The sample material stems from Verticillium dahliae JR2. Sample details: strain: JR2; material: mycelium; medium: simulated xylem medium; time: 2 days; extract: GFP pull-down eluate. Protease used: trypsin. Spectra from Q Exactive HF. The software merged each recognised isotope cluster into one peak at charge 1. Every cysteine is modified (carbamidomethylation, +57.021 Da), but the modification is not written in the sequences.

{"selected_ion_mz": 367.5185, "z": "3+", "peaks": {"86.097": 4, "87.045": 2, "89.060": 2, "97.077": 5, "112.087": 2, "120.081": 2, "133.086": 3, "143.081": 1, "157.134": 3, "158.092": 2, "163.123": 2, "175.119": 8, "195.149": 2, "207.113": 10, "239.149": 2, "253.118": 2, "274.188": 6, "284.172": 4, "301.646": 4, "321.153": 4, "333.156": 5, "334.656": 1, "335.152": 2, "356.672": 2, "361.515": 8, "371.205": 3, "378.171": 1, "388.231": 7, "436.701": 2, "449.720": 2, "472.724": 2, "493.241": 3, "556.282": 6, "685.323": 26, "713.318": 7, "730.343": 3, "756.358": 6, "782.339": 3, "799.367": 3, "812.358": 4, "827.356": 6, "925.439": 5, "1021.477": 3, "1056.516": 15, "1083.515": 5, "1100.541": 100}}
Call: ALTFLENVR with a calcium ion in place of two protons (+37.947 Da); the site is not settled (0.90)
Fragment ions: imm. L/I = 86.097; imm. R-17 = 112.087; imm. F = 120.081; a(2) = 157.134; y(1)-17 = 158.092; y(1) = 175.119; y(2) = 274.188; y(5)(2+) = 334.656; prec-18(3+) = 361.515; y(3)-17 = 371.205; y(3) = 388.231; a(6) = 685.323; b(6) = 713.318; a(7) = 799.367; b(7) = 827.356; prec = 1100.541